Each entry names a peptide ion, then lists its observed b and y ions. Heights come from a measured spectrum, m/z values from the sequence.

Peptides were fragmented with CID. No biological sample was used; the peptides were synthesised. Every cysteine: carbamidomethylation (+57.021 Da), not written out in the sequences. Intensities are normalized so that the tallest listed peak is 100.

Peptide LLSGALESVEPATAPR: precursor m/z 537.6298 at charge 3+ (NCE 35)
175.119 2.0% "y1"
227.175 15.0% "b2"
272.172 4.0% "y2"
306.677 15.0% "y6++"
314.207 3.0% "b3"
343.209 4.0% "y3"
371.229 2.0% "b4"
442.266 14.0% "b5"
444.257 8.0% "y4"
464.248 3.0% "y9++"
515.294 7.0% "y5"
528.770 28.0% "y10++"
555.350 9.0% "b6"
585.312 3.0% "y11++"
612.346 17.0% "y6"
620.830 3.0% "y12++"
649.341 2.0% "y13++"
684.393 100.0% "b7"
692.857 23.0% "y14++"
741.389 4.0% "y7"
771.425 4.0% "b8"
870.493 9.0% "b9"
999.536 26.0% "b10"

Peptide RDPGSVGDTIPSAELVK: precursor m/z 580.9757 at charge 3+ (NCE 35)
372.219 17.0% "y7++"
428.761 2.0% "y8++"
443.207 9.0% "b9++"
499.749 61.0% "b10++"
612.310 1.0% "b6"
743.430 100.0% "y7"
797.907 5.0% "b16++"
856.514 2.0% "y8"
885.406 6.0% "b9"
998.490 7.0% "b10"

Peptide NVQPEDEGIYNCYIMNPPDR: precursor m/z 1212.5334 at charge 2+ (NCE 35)
342.177 2.0% "b3"
387.199 2.0% "y3"
484.251 65.0% "y4"
598.294 19.0% "y5"
683.299 3.0% "b6"
721.813 1.0% "y11++"
729.335 19.0% "y6"
812.342 3.0% "b7"
842.419 20.0% "y7"
869.364 3.0% "b8"
871.387 9.0% "y14++"
982.448 11.0% "b9"
993.422 6.0% "y16++"
1005.482 13.0% "y8"
1041.948 100.0% "y17++"
1105.978 20.0% "y18++"
1145.511 10.0% "b10"
1155.512 5.0% "y19++"
1165.513 11.0% "y9"
1259.554 7.0% "b11"
1279.556 20.0% "y10"
1419.584 3.0% "b12"
1442.619 45.0% "y11"
1555.703 5.0% "y12"
1582.648 6.0% "b13"
1612.725 16.0% "y13"
1695.732 8.0% "b14"
1741.767 9.0% "y14"
1826.772 11.0% "b15"
1856.794 7.0% "y15"
1940.815 51.0% "b16"

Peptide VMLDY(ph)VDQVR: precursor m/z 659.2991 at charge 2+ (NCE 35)
231.116 15.0% "b2"
274.187 13.0% "y2"
344.200 7.0% "b3"
402.246 16.0% "y3"
430.189 1.0% "y6++"
459.227 10.0% "b4"
487.703 3.0% "y7++"
517.273 29.0% "y4"
544.245 100.0% "y8++"
609.765 37.0% "y9++"
616.341 24.0% "y5"
702.257 12.0% "b5"
801.325 10.0% "b6"
859.371 26.0% "y6"
916.352 10.0% "b7"
974.398 52.0% "y7"
1044.411 10.0% "b8"
1087.482 56.0% "y8"
1143.479 15.0% "b9"

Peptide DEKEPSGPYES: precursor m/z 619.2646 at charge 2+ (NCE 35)
235.092 4.0% "y2"
245.077 14.0% "b2"
373.172 18.0% "b3"
398.156 2.0% "y3"
420.690 1.0% "b8++"
495.209 12.0% "y4"
497.230 10.0% "y9++"
502.214 58.0% "b4"
552.230 30.0% "y5"
561.751 12.0% "y10++"
566.743 100.0% "b10++"
599.267 6.0% "b5"
639.262 4.0% "y6"
686.299 15.0% "b6"
736.315 60.0% "y7"
743.321 14.0% "b7"
840.373 2.0% "b8"
865.357 59.0% "y8"
993.452 40.0% "y9"
1003.437 17.0% "b9"
1132.479 3.0% "b10"

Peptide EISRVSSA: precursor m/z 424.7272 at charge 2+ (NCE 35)
177.087 100.0% "y2"
243.134 13.0% "b2"
264.119 43.5% "y3"
303.664 4.3% "y6++"
363.187 52.2% "y4"
380.203 30.4% "b7++"
519.289 8.7% "y5"
585.336 4.3% "b5"
606.321 43.5% "y6"
672.367 13.0% "b6"

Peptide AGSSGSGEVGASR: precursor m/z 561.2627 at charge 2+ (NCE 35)
216.098 13.5% "b3"
262.151 18.9% "y2"
303.130 8.1% "b4"
309.664 5.4% "y6++"
333.188 8.1% "y3"
360.151 8.1% "b5"
381.691 2.7% "y8++"
390.210 89.2% "y4"
410.201 8.1% "y9++"
447.183 21.6% "b6"
453.717 29.7% "y10++"
489.278 100.0% "y5"
497.233 64.8% "y11++"
504.205 18.9% "b7"
525.744 37.8% "y12++"
618.321 13.5% "y6"
633.247 43.2% "b8"
675.342 72.9% "y7"
732.316 37.8% "b9"
762.374 64.8% "y8"
789.337 10.8% "b10"
819.396 83.8% "y9"
860.374 8.1% "b11"
906.428 29.7% "y10"
993.460 5.4% "y11"

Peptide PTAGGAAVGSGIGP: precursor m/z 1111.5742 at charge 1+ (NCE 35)
455.225 5.0% "b6"
487.251 2.0% "y6"
526.262 11.0% "b7"
586.320 9.0% "y7"
625.330 38.0% "b8"
657.357 5.0% "y8"
682.352 7.0% "b9"
728.394 2.0% "y9"
769.384 11.0% "b10"
785.415 2.0% "y10"
826.405 17.0% "b11"
842.437 6.0% "y11"
913.474 8.0% "y12"
939.489 100.0% "b12"
996.511 50.0% "b13"
1014.521 2.0% "y13"